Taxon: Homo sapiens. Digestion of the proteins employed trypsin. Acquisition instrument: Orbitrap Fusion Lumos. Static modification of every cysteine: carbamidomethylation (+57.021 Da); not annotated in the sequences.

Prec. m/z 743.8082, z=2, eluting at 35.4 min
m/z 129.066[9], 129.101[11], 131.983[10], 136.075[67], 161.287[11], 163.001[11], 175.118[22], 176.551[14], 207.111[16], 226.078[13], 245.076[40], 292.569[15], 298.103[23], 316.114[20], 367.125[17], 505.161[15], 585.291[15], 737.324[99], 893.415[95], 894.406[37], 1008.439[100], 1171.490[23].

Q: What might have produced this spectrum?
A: EDAYDGVTSENMR
Chance of being right: 99%

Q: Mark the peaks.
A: Imm-Y = 136.08; y1 = 175.12; b2 = 245.08; b3-H2O = 298.10; b3 = 316.11; y6 = 737.32; y8 = 893.42; y9 = 1008.44

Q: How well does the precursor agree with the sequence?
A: We calculate m/z 743.8094, so the error is -1.6 ppm.

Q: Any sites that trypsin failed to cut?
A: Missed cleavages: none.

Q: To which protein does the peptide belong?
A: Transmembrane protein 106B (TMEM106B, Q9NUM4), residues 15 to 27.

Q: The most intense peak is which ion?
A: You are looking at y9 at m/z 1008.439, which corresponds to the last 9 residues (DGVTSENMR), charge 1+.